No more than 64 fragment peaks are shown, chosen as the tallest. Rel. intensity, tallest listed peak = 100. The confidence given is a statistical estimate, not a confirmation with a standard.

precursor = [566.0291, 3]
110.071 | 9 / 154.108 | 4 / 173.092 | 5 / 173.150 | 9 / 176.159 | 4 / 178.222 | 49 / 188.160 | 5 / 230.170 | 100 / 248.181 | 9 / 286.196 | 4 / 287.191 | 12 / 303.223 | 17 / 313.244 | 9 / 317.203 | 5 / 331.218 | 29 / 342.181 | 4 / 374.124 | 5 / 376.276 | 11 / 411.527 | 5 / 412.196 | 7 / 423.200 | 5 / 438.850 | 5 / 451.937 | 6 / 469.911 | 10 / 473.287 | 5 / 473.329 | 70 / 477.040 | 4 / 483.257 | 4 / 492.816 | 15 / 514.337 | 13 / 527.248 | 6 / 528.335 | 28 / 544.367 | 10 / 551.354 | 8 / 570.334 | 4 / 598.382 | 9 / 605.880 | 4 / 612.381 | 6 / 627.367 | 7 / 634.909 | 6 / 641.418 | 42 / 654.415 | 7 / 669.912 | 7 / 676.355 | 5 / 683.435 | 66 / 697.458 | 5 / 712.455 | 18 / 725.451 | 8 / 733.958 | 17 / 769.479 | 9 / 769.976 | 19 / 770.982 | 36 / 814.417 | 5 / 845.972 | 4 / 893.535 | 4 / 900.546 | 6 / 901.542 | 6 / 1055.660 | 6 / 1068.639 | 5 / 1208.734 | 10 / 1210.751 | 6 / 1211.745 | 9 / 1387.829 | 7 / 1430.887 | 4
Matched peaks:
376.276  y1 +K[+229.1629]
473.329  y2 +P
544.367  y3 +A
641.418  y4 +P
712.455  y5 +A
634.909  y8^2 +AQK[+229.1629]
683.435  y9^2 +P
331.218  b1 +[+229.1629]-T
627.367  b4 +PAQ
492.816  b5^2 +K[+229.1629]
1055.660  b6 +A
528.335  b6^2
612.381  b8^2 +PA
303.223  a1
654.415  int. PAQK[+229.1629]
725.451  int. PAQK[+229.1629]A
230.170  cleaved tag
Putative peptide: [+229.1629]-TPAQK[+229.1629]APAPK[+229.1629]
Match confidence: 99%
Alternatives: none in contention
PTMs: a TMT 6/10/11-plex tag on the N-terminus, a TMT 6/10/11-plex tag on K5 and a TMT 6/10/11-plex tag on K10 | Molecular formula: C69[13C]12H137N16[15N]3O19 | Precursor mass error: +0.2 ppm | Bond coverage: 8 of 9 | Neutral mass: 1695.065 Da | Residues whose order the peaks leave open: A3-Q4

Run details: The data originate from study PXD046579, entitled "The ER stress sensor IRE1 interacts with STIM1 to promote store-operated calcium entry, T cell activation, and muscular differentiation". The sample was taken from Mus musculus. Sample details: strain: mouse embryonic fibroblasts; material: cells; medium: 25 mM glucose medium; extract: Fe-NTA phosphopeptide enrichment; mixed genotypes: IRE1 knockout and IRE1 knockout with IRE1-HA re-expression. The protease used was trypsin. MS/MS on Orbitrap Fusion Lumos, fragmentation by HCD.